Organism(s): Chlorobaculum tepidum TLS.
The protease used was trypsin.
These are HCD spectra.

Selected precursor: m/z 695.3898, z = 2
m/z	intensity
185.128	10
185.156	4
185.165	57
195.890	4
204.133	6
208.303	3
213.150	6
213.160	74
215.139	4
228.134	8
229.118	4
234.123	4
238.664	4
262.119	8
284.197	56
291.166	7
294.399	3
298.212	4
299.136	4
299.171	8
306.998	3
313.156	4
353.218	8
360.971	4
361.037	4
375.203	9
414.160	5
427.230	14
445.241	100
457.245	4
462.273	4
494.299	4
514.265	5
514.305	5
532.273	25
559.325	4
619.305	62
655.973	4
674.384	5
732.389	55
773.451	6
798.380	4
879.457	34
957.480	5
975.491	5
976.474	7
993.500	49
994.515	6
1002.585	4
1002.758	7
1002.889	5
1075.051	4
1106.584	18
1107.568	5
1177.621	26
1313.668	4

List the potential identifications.
#1 VLALNFLSSPGSGK (very strong)

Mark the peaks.
445.241: y5; 213.160: b2; 619.305: y7; 185.165: a2; 284.197: b3; 732.389: y8; 993.500: y10; 879.457: y9; 1177.621: y12; 532.273: y6; 1106.584: y11; 427.230: y5-H2O; 185.128: internal-LA; 375.203: internal-LNF; 299.171: internal-ALN; 228.134: internal-LN; 262.119: internal-NF; 291.166: y3; 976.474: y10-NH3; 204.133: y2; 514.265: y6-H2O; 975.491: y10-H2O; 234.123: internal-NF-CO; 298.212: internal-LAL; 299.136: internal-PGSG; 494.299: b5-NH3